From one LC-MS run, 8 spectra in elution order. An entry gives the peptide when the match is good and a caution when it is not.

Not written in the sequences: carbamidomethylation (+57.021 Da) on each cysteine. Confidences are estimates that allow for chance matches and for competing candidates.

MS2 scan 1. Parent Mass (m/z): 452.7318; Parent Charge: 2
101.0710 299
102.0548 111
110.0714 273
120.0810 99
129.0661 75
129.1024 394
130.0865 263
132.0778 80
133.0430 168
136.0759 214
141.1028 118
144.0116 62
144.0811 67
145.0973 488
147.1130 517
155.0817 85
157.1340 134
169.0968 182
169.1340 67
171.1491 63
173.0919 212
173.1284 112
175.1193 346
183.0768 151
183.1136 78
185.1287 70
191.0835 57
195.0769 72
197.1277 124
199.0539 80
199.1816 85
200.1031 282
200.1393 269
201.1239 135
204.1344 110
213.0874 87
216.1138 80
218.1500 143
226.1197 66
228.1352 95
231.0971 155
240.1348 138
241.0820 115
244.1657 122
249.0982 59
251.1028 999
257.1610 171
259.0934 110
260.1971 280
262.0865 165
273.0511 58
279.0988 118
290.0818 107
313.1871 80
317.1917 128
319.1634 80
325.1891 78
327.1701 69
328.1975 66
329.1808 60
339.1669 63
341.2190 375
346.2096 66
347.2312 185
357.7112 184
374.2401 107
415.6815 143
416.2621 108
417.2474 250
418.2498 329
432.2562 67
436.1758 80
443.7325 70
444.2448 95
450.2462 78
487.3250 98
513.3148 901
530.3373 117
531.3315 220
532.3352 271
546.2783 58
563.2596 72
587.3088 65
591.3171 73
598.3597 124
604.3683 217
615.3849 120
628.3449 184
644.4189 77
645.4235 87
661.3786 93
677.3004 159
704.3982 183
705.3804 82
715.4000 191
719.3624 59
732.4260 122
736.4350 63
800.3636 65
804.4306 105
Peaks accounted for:
147.11 → y1 +K
260.20 → y2 +L
374.24 → y3 +N
487.33 → y4 +L
244.17 → y4^2+
615.38 → y5 +Q
290.08 → b2 +CE
129.10 → y1-H2O
130.09 → y1-NH3
598.36 → y5-NH3
133.04 → a1
262.09 → a2
101.07 → imm. Q
102.05 → imm. E
Sequences that fit:
- CEQLNLK | good
Protein: Dystonin (DST, Q03001)
Observed mass: 903.449 Da
Order taken from the database: C1-E2

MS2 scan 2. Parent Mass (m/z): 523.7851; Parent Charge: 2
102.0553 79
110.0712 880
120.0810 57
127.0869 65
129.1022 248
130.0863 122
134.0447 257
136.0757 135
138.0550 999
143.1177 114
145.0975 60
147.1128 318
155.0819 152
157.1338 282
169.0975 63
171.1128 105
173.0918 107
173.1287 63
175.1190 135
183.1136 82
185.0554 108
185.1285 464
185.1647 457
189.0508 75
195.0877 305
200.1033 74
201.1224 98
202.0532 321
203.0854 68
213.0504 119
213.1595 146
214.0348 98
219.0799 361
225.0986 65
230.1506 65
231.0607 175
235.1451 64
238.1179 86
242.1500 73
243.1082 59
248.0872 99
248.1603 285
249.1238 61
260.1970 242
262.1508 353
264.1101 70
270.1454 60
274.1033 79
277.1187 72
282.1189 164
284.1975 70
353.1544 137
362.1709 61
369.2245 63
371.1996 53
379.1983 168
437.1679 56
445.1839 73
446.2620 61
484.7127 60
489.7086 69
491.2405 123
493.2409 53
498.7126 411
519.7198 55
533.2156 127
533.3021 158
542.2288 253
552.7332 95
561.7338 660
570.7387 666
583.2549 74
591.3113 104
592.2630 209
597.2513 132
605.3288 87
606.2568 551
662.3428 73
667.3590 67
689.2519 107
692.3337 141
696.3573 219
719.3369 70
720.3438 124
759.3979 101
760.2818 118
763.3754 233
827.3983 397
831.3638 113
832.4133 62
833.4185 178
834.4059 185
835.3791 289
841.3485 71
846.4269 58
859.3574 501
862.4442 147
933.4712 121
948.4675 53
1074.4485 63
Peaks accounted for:
175.12 → y1 +R
262.15 → y2 +S
862.44 → y7
185.13 → b2 +LA
157.13 → a2
Sequences that fit:
- LAIQDMISR | fair
Observed mass: 1045.556 Da

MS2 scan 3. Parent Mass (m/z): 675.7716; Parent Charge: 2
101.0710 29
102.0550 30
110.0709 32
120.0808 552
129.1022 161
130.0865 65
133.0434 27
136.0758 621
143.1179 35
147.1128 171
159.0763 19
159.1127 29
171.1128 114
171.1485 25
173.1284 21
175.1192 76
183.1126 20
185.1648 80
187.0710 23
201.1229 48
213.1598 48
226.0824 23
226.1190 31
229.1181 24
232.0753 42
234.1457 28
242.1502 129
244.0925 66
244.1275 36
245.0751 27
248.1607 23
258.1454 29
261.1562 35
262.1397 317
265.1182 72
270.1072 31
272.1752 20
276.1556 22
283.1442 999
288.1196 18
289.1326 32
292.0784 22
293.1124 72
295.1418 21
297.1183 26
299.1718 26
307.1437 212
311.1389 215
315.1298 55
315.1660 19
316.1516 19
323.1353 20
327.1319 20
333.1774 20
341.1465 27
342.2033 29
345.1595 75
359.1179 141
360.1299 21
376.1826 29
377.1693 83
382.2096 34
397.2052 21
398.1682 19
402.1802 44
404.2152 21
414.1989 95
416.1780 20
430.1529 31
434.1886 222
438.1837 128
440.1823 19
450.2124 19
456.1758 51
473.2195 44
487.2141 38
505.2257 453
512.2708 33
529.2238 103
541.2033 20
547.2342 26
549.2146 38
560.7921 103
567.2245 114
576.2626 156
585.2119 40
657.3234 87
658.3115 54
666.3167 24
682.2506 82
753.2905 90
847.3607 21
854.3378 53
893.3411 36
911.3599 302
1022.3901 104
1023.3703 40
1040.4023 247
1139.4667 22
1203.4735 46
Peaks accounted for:
147.11 → y1 +K
307.14 → y2 +C
438.18 → y3 +M
567.22 → y4 +E
682.25 → y5 +D
753.29 → y6 +A
854.34 → y7 +T
911.36 → y8 +G
1040.40 → y9 +E
1203.47 → y10 +Y
311.14 → b2 +FY
440.18 → b3 +E
129.10 → y1-H2O
130.09 → y1-NH3
289.13 → y2-H2O
549.21 → y4-H2O
893.34 → y8-H2O
1022.39 → y9-H2O
1023.37 → y9-NH3
283.14 → a2
159.08 → int GT
187.07 → int EG
245.08 → int DE
265.12 → int YE-CO
270.11 → int EGT-H2O
288.12 → int EGT
292.08 → int MC
293.11 → int YE
102.06 → imm. E
120.08 → imm. F
133.04 → imm. C(cam)
136.08 → imm. Y
Sequences that fit:
- FYEGTADEMCK | firm
Protein: Hydroxyacylglutathione hydrolase, mitochondrial (HAGH, Q16775)
Observed mass: 1349.529 Da
Order taken from the database: none

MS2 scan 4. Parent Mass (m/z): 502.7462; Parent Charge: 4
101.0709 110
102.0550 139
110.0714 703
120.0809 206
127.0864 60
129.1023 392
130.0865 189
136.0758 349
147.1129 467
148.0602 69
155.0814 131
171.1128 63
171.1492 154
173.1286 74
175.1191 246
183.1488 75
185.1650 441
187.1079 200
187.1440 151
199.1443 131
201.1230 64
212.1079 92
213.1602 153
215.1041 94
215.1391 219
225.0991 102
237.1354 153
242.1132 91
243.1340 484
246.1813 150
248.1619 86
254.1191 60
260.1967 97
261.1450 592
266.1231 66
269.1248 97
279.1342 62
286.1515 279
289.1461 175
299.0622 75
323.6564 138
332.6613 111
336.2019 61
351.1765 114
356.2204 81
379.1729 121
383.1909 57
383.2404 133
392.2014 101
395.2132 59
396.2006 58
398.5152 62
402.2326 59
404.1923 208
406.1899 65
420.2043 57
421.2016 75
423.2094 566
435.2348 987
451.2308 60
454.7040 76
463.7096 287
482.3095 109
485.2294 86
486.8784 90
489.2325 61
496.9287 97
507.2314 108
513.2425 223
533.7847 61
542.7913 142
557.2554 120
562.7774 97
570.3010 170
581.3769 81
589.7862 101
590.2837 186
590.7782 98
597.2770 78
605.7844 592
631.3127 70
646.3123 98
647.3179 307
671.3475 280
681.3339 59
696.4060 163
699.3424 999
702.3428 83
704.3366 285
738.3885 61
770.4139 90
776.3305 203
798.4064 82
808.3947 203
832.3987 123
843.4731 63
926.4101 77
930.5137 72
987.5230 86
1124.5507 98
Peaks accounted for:
175.12 → y1 +R
435.23 → y3 +PY
647.32 → y5 +PD
704.34 → y6 +G
832.40 → y7 +Q
485.23 → y8^2+ +H
557.26 → y10^2+ +GS
605.78 → y11^2+ +P
404.19 → y11^3+
286.15 → b2 +ER
570.30 → b6
699.34 → b7 +E
798.41 → b8 +V
681.33 → b14^2+
597.28 → y11-NH3^2+
646.31 → y12-H2O^2+
269.12 → b2-NH3
102.06 → a1
671.35 → a7
770.41 → a8
242.11 → int PGS
379.17 → int PGSH
383.19 → int GEVP
507.23 → int PGSHQ
101.07 → imm. Q
110.07 → imm. H
136.08 → imm. Y
Sequences that fit:
- ERGLGGEVPGSHQGPDPYR | firm
Protein: Transmembrane protein 205 (TMEM205, Q6UW68)
Observed mass: 2006.956 Da
Order taken from the database: E1-R2, G3-G6, G10-S11, P15-D16, P17-Y18
Likely interfering peptide: ERHPGSFDVVHVK, charge 3, m/z 502.93; its peaks: y1 147.11, y2 246.18, y3 383.24, b3 423.21, y4 482.31, y5 581.38, y6 696.41, y7 843.47, b8 926.41, y9 987.52, b10 1124.55

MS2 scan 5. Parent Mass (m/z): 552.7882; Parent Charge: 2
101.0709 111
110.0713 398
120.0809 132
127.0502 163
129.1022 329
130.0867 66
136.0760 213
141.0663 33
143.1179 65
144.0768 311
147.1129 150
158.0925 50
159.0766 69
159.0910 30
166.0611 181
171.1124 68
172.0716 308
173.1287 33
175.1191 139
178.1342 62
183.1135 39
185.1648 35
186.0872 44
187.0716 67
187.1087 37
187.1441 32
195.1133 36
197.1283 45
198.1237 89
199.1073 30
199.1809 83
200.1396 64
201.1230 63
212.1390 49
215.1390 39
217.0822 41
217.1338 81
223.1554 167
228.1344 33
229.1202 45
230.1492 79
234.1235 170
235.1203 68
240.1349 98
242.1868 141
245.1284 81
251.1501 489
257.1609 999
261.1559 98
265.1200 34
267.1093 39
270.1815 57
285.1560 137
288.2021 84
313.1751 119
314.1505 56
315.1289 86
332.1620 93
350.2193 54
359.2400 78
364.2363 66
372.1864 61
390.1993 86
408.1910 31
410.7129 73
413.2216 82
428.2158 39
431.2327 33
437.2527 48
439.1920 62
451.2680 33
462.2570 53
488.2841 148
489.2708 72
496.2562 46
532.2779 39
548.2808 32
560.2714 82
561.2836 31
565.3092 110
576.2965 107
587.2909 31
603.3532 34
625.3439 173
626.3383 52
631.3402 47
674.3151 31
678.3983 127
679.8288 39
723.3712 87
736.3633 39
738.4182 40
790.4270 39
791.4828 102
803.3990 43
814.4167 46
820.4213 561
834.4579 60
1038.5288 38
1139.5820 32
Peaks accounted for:
147.11 → y1 +K
723.37 → y7
820.42 → y8 +P
410.71 → y8^2+
228.13 → b2 +QV
285.16 → b3 +G
129.10 → y1-H2O
130.09 → y1-NH3
242.19 → y2-H2O
548.28 → y5-NH3
803.40 → y8-NH3
101.07 → a1
200.14 → a2
257.16 → a3
332.16 → int SML
Sequences that fit:
- QVGPSASSMLK | firm
Protein: Sulfatase modifying factor 1 (Sumf1, F6QZU1)
Observed mass: 1103.562 Da
Order taken from the database: Q1-V2, S5-L10

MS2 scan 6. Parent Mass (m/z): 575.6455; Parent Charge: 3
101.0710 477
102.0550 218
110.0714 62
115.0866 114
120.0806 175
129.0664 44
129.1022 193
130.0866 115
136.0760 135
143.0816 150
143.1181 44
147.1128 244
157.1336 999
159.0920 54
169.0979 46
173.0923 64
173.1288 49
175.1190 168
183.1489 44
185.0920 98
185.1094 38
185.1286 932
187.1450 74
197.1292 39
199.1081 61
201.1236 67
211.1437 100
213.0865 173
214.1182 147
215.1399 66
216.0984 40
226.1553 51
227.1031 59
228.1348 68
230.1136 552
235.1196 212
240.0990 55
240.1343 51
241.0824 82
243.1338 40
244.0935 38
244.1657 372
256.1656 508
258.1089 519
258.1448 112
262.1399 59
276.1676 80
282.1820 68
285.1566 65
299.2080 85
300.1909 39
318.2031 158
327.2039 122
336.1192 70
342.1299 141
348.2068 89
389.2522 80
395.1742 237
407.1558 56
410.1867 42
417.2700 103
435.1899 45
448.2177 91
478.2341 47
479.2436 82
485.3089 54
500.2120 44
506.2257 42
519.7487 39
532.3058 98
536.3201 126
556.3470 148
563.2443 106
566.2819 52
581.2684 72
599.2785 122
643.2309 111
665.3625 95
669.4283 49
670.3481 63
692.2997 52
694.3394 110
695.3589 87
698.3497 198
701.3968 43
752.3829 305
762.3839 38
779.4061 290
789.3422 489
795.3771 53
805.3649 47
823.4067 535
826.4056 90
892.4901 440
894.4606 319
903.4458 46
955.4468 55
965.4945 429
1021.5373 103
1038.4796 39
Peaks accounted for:
147.11 → y1 +K
244.17 → y2 +P
485.31 → y5 +AAV
556.35 → y6 +A
669.43 → y7 +L
599.28 → b5
698.35 → b6 +V
826.41 → b7 +Q
955.45 → b8 +E
129.10 → y1-H2O
130.09 → y1-NH3
226.16 → y2-H2O
581.27 → b5-H2O
1038.48 → b9-H2O
519.75 → b9-H2O^2+
670.35 → a6
101.07 → imm. Q
102.06 → imm. E
Sequences that fit:
- RPEESVQETLAAAVPK | good
Observed mass: 1723.915 Da
Order taken from the database: R1-S5, A12-V14

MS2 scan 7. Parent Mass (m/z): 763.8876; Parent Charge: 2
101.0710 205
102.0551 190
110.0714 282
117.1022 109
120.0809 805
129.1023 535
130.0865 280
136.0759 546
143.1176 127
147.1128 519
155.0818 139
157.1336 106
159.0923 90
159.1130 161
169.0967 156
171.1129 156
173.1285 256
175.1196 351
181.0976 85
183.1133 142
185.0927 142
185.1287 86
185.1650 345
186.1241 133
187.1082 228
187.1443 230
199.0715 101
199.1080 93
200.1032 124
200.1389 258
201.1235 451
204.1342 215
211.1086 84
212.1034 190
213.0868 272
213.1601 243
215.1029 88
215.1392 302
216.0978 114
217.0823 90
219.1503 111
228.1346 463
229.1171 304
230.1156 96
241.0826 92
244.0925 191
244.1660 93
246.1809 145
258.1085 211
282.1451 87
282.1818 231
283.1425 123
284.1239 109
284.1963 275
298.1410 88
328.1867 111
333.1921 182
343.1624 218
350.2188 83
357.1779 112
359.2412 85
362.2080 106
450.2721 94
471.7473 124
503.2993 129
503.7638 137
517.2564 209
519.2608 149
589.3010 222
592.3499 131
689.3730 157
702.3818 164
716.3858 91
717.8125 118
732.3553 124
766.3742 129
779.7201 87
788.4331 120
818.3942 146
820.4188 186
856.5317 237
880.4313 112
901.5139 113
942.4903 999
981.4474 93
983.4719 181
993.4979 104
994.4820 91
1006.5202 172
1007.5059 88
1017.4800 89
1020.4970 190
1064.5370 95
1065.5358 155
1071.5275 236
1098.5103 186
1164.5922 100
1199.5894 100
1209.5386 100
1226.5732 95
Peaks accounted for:
175.12 → y1 +R
359.24 → y3 +LA
716.39 → y6 +LED
942.49 → y8 +PE
471.75 → y8^2+
1071.53 → y9 +E
1199.59 → y10 +Q
229.12 → b2 +ID
328.19 → b3 +V
211.11 → b2-H2O
201.12 → a2
101.07 → imm. Q
102.06 → imm. E
Sequences that fit:
- IDVQEPELEDLAR | good
Observed mass: 1525.761 Da
Order taken from the database: I1-D2, P6-E7, L8-D10, L11-A12
Likely interfering peptide: LSVQDYSTEGLWK, charge 2, m/z 763.38; its peaks: y1 147.11, y2 333.19, y4 503.30, y7 820.42, y9 1098.51, y10 1226.57

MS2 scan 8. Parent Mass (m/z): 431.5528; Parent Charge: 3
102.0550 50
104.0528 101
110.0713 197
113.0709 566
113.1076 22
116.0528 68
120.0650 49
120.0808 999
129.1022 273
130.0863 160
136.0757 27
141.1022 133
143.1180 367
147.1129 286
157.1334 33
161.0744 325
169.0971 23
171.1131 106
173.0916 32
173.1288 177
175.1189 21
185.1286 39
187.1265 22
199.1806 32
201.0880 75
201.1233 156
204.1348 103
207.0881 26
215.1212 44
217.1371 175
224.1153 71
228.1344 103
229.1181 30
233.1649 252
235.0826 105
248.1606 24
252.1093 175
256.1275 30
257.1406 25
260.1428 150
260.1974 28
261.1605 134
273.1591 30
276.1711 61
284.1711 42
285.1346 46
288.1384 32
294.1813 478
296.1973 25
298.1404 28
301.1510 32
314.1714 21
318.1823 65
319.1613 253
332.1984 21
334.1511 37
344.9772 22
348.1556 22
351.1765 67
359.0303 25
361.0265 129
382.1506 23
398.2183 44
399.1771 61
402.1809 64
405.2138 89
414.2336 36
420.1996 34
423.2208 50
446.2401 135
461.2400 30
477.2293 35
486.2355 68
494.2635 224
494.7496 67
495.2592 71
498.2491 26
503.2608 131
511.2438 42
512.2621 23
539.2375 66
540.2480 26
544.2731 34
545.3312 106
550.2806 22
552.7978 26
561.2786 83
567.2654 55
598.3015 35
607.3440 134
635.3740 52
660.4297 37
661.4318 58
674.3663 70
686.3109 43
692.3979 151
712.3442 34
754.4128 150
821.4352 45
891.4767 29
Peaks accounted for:
147.11 → y1 +K
294.18 → y2 +F
494.26 → y4 +EA
261.16 → b5^2+
129.10 → y1-H2O
130.09 → y1-NH3
276.17 → y2-H2O
477.23 → y4-NH3
296.20 → b3-NH3
348.16 → int EAF
102.06 → imm. E
104.05 → imm. M
110.07 → imm. H
120.08 → imm. F
Sequences that fit:
- KLAHAMM[+15.9949]EAFK | tentative
- KLAHAM[+15.9949]MEAFK | speculative
Same sequence; the site is what is uncertain.
Protein: PTB-containing, cubilin and LRP1-interacting protein (Pid1, Q3UBG2)
Observed mass: 1291.637 Da

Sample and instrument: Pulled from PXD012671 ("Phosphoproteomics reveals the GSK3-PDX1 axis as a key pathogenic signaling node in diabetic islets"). Species in the dataset: Homo sapiens and Mus musculus. The study maps proteome and phosphoproteome remodeling in pancreatic islets of obese diabetic mice versus controls and in human islets chronically exposed to high glucose, to identify signaling nodes such as GSK3-PDX1 that control insulin secretion. Only one human islet run is present here. The sample: material: pancreatic islets. Proteolysis was carried out with trypsin. Tandem mass spectra were obtained on Q Exactive by means of HCD fragmentation.